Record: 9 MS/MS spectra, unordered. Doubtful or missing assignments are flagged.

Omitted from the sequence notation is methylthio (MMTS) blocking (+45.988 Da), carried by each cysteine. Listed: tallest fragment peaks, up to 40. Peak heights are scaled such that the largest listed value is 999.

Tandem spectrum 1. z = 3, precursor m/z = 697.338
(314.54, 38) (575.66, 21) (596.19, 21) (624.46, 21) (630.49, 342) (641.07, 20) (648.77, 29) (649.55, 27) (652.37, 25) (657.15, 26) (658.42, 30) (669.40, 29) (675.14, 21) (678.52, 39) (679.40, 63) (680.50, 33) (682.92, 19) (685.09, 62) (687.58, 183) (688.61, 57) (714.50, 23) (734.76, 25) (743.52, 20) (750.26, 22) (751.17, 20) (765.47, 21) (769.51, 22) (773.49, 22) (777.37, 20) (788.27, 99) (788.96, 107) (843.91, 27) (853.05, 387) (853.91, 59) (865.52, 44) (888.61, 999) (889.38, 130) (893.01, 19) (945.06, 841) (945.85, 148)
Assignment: SLIAECEDLFIVYDEKR selected as M+1
Est. probability: 0.90
Chemical formula: C92H145N21O30S2; Share of listed intensity explained: 64%; Bonds covered: 4 of 16
Fragment matches: y12^2+ 788.27; y13^2+ 853.05; y14^2+ 888.61; y15^2+ 945.06; y15^3+ 630.49

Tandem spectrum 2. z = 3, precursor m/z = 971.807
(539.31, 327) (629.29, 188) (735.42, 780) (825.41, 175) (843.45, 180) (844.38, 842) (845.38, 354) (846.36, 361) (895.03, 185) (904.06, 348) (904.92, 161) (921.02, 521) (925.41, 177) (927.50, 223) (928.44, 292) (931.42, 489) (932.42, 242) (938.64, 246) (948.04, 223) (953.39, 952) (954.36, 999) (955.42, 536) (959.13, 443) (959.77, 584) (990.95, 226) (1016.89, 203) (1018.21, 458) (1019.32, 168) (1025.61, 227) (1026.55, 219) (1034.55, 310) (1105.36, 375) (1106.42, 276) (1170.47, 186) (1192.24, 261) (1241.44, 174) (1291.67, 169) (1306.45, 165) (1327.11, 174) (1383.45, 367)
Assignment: KSPTVQNSSQIAYNSNSSSSPNSSQALK selected as M+2
Est. probability: 0.40
Runners-up: KSPTVQNSSQIAYNSNSSSSPN[Deamidated]SSQALK selected as M+1 0.20; KSPTVQNSSQIAYN[Deamidated]SNSSSSPNSSQALK selected as M+1 0.15; KSPTVQNSSQIAYNSN[Deamidated]SSSSPNSSQALK selected as M+1 0.05
The 1 Da shift has two readings: isotope or deamidation.
Fragment matches, assuming the first: y8 844.38; y9 931.42; y10 1018.21; y11 1105.36; y12 1192.24; y13 1306.45; b11 1170.47; b12 1241.44; b17^2+ 904.06; b19^2+ 990.95; b20^2+ 1034.55; b27^2+ 1383.45; b17-H2O^2+ 895.03; b20-H2O^2+ 1025.61; b18-H2O^2+ or b18-NH3^2+ 938.64; y8 iso1 845.38; y9 iso1 932.42; y10 iso1 1019.32; y11 iso1 1106.42

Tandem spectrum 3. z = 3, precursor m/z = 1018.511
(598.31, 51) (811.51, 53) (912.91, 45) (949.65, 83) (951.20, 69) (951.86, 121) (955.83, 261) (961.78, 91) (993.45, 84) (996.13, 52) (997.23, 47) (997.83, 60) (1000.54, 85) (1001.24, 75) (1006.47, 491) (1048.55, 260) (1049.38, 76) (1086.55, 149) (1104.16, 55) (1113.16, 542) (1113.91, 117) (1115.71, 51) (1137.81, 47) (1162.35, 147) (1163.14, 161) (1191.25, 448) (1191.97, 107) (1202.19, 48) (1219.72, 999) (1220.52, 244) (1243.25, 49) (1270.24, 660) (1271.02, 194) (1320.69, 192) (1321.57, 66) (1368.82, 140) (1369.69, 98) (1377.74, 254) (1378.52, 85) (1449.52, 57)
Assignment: GLQNTTGGVEPALEWILAHQTEMTPSGSK selected as M+1
Est. probability: 0.85
Chemical formula: C132H210N36O45S; Share of listed intensity explained: 56%; Bonds covered: 8 of 28
Fragment matches: y20^2+ 1113.16; y21^2+ 1162.35; y22^2+ 1191.25; y23^2+ 1219.72; y24^2+ 1270.24; y25^2+ 1320.69; y26^2+ 1377.74; y27^3+ 961.78; y20-H2O^2+ 1104.16; b6-NH3 598.31; b9-NH3 811.51; y19^2+ or y10-NH3 1048.55; y26-H2O^2+ or y13-H2O 1368.82

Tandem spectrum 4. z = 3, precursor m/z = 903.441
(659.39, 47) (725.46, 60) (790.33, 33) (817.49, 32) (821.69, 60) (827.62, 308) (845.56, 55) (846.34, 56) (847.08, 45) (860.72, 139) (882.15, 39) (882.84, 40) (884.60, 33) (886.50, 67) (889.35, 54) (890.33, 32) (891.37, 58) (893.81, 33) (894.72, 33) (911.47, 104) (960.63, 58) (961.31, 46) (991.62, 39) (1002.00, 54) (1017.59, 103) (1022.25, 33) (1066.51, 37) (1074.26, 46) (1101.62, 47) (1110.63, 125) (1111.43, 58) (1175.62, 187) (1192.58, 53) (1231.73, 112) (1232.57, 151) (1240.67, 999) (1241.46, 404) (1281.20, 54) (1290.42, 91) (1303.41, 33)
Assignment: KVPYWLVMNSWNDYWGDHGLVK selected as M+1
Est. probability: 0.75
Runners-up: KVPYWLVMN[Deamidated]SWNDYWGDHGLVK 0.10
The 1 Da shift has two readings: isotope or deamidation.
Fragment matches, assuming the first: y7 725.46; y18^2+ 1110.63; y20^2+ 1240.67; y20^3+ 827.62; y21^2+ 1290.42; y21^3+ 860.72; b7 886.50; b13^2+ 817.49; y8 or y15^2+ 911.47; b8 or y17^2+ 1017.59; b20^2+ or y20-H2O^2+ 1231.73

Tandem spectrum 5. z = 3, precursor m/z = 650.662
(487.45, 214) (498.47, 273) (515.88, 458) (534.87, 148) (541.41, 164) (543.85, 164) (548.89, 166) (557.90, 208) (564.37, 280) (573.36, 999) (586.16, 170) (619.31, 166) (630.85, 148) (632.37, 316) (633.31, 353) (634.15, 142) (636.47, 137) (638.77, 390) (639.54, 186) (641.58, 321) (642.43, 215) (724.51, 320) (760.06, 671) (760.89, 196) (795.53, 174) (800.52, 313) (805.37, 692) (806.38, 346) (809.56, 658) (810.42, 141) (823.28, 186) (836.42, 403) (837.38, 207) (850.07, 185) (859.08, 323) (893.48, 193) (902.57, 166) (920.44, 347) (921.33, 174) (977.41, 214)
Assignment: RVVTYADN[Deamidated]GHGFEAVVSK
Est. probability: 0.99
Chemical formula: C86H132N24O28; Share of listed intensity explained: 72%; Bonds covered: 13 of 17
Fragment matches: y6 632.37; y8 836.42; y9^2+ 487.45; y10^2+ 515.88; y11^2+ 573.36; y12^2+ 630.85; b5 619.31; b7 805.37; b8 920.44; b9 977.41; b10^2+ 557.90; b11^2+ 586.16; b13^2+ 724.51; b14^2+ 760.06; b15^2+ 809.56; b16^2+ 859.08; b17^2+ 902.57; y11-H2O^2+ 564.37; b10-H2O^2+ 548.89; b15-H2O^2+ 800.52; b16-H2O^2+ 850.07; b17-H2O^2+ 893.48; b7 iso1 806.38; y8 iso1 837.38; b8 iso1 921.33

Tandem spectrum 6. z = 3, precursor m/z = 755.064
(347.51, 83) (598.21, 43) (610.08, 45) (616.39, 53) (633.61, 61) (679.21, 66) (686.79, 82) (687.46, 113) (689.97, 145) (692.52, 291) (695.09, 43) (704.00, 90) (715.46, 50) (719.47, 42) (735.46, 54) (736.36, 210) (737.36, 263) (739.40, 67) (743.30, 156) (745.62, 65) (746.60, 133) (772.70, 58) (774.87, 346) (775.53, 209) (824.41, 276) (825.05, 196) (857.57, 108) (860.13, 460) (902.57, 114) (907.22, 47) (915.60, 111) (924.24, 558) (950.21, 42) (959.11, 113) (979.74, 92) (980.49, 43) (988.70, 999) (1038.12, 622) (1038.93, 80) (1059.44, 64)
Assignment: STVEQAVGLIEEQVANLIAEK + a sodium ion in place of a proton (+21.982 Da) (site open)
Est. probability: 0.90
Fragment matches: y6 687.46; y8 857.57; y11^2+ 633.61; y12^2+ 689.97; y13^2+ 746.60; y14^2+ 774.87; y15^2+ 824.41; y16^2+ 860.13; y17^2+ 924.24; y18^2+ 988.70; y19^2+ 1038.12; b6 616.39; b7 715.46; b13^2+ 704.00; b17^2+ 902.57; b18^2+ 959.11; b20^2+ 1059.44; y18-H2O^2+ 979.74; b6-H2O 598.21; b13-H2O^2+ 695.09; b18-H2O^2+ 950.21

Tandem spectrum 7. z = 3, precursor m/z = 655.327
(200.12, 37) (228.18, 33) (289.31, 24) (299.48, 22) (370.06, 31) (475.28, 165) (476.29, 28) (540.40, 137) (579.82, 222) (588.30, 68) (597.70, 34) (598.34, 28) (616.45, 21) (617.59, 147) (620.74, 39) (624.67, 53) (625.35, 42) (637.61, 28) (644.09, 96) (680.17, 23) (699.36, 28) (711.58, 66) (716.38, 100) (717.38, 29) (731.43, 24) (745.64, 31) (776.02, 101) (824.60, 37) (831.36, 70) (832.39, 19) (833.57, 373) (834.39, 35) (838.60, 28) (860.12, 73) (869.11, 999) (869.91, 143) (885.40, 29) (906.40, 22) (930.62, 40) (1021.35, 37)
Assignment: unassigned

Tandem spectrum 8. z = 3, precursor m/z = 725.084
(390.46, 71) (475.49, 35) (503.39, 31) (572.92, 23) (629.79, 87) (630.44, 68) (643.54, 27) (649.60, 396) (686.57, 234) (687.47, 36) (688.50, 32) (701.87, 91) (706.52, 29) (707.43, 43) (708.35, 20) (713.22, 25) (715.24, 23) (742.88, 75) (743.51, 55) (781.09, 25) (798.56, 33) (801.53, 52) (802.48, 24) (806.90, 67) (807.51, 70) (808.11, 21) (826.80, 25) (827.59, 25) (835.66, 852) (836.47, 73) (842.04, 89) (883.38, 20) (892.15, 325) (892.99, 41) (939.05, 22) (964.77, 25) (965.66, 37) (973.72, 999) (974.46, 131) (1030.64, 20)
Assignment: LIYLGQLLNDANTLKDVLR selected as M+1
Est. probability: 0.85
Chemical formula: C98H166N26O29; Share of listed intensity explained: 73%; Bonds covered: 8 of 18
Fragment matches: y5 630.44; y6 743.51; y11^2+ 629.79; y12^2+ 686.57; y13^2+ 742.88; y15^2+ 835.66; y16^2+ 892.15; y17^2+ 973.72; y17^3+ 649.60; b4 503.39; b7 801.53; b7 iso1 802.48

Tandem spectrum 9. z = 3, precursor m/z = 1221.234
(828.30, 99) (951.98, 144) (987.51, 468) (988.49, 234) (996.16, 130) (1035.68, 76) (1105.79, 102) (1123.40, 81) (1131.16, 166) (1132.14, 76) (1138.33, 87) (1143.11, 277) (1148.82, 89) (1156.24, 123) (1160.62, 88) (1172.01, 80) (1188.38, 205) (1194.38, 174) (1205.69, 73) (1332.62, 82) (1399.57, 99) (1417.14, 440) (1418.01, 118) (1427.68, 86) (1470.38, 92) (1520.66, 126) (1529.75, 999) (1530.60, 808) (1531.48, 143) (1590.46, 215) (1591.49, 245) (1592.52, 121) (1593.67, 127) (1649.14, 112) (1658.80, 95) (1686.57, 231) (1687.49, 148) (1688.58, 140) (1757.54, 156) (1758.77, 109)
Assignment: SKEEKPEPMEVDATDAPSKPTPTPTPESNSSCVK selected as M+2
Est. probability: 0.90
Chemical formula: C152H247N39O59S3; Share of listed intensity explained: 56%; Bonds covered: 13 of 33
Fragment matches: y9 996.16; y11 1194.38; y15 1590.46; y18^2+ 951.98; y19^2+ 987.51; y22^2+ 1131.16; y23^2+ 1188.38; y29^2+ 1529.75; y31^3+ 1105.79; y32^3+ 1148.82; b7 828.30; b12 1399.57; b13 1470.38; b15 1686.57; b16 1757.54; b25^2+ 1332.62; b33^3+ 1172.01; y29-H2O^2+ 1520.66; y31-H2O^2+ 1649.14; y15 iso1 1591.49; b15 iso1 1687.49

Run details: Sample from Bemisia tabaci. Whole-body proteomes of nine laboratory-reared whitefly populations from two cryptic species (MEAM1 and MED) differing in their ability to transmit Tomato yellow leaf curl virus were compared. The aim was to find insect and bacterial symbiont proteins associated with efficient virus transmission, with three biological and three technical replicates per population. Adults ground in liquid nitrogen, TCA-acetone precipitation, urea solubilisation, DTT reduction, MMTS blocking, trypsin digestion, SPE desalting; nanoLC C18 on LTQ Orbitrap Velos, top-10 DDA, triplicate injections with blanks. Sample details: material: whole adult insects; medium: cotton seedlings. The digesting enzyme was trypsin. Mass spectrometer: LTQ Orbitrap Velos. Fragment masses are of low resolution, good to about 0.5 m/z.